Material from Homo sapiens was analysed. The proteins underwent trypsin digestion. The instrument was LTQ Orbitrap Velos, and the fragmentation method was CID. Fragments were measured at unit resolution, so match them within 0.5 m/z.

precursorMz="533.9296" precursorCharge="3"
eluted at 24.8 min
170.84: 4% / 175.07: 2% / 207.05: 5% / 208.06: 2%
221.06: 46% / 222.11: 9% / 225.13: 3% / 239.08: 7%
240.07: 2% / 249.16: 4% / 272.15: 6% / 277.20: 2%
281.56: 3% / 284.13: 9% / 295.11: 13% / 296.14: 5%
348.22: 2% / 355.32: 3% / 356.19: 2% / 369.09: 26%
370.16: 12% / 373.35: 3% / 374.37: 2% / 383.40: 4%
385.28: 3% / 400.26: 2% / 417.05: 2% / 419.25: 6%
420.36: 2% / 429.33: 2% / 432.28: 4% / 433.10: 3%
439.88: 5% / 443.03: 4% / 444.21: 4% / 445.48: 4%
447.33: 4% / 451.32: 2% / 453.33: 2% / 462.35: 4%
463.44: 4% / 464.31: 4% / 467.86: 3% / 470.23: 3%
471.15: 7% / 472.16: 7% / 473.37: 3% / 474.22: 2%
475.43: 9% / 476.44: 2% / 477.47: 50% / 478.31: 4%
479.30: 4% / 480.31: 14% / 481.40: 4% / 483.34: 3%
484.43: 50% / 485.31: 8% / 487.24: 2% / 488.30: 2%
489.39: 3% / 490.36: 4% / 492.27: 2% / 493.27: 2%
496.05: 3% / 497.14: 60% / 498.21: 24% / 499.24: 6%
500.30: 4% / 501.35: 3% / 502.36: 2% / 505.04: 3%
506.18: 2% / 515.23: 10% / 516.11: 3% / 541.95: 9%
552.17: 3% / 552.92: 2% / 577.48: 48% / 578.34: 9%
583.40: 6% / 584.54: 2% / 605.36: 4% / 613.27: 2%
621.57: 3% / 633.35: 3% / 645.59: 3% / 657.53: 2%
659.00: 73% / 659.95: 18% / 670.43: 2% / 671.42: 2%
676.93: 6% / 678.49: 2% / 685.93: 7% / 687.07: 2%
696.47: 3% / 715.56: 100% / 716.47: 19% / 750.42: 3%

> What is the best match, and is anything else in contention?
AVLYADY[+79.9663]RAPGPAR [confident, 99%]

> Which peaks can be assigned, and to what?
497.14 y5, 484.43 y8++, 541.95 y9++, 577.48 y10++, 659.00 y11++, 715.56 y12++, 477.47 y12+++, 284.13 b3, 447.33 b4, 633.35 b6, 480.31 y5-NH3, 481.40 y5-NH3 isotope, 498.21 y5 isotope

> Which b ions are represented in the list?
b3, b4 and b6.

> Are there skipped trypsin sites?
Count: 1. Location: after R8.

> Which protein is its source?
Kin of IRRE-like protein 1 (KIRREL1, Q96J84), residues 619 to 632.

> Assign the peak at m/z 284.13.
Ion: b3. m/z: 284.13. Corresponds to the first 3 residues (AVL), charge 1+.